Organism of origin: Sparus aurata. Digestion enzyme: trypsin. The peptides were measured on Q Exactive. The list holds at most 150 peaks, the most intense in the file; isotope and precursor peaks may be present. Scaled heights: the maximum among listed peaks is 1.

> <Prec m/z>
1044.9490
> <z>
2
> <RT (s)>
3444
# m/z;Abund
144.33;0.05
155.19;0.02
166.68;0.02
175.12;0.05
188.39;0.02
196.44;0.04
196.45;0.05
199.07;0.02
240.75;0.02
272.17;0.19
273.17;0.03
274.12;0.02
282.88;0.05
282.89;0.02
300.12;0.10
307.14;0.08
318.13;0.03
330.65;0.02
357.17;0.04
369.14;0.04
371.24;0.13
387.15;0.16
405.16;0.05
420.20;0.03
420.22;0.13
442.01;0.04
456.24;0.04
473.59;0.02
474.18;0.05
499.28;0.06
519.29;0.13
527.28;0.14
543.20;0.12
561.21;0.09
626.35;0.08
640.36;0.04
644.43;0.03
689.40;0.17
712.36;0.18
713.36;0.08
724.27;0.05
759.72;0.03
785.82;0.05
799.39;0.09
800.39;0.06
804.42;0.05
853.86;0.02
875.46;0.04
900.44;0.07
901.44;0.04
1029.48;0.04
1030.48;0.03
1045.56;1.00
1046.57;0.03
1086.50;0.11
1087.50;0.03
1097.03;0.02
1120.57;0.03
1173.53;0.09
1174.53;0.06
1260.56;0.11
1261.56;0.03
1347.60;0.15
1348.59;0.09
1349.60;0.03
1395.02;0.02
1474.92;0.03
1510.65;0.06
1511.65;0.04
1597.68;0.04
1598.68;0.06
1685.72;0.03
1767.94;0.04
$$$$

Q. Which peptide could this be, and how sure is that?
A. (+42.01)-SSTSSSYSSSGETSPEDVPR
Estimated confidence: high, 99%

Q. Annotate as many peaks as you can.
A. y1 175.12, y2 272.17, y3 371.24, y6 712.36, y7 799.39, y8 900.44, y9 1029.48, y10 1086.50, y11 1173.53, y12 1260.56, y13 1347.60, y14 1510.65, y15 1597.68, b3 318.13, b4 405.16, b2-H2O 199.07, b3-H2O 300.12, b4-H2O 387.15, b5-H2O 474.18, b6-H2O 561.21, b7-H2O 724.27, y2 isotope 273.17, y6 isotope 713.36, y7 isotope 800.39, y8 isotope 901.44, y9 isotope 1030.48, y10 isotope 1087.50, y11 isotope 1174.53, y12 isotope 1261.56, y13 isotope 1348.59, y13 2nd isotope 1349.60, y14 isotope 1511.65, y15 isotope 1598.68

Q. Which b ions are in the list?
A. b3 and b4.

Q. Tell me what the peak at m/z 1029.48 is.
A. m/z 1029.48 corresponds to y9, i.e. the last 9 residues (ETSPEDVPR), charge 1+.

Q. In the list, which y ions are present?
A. y1, y2, y3, y6, y7, y8, y9, y10, y11, y12, y13, y14 and y15.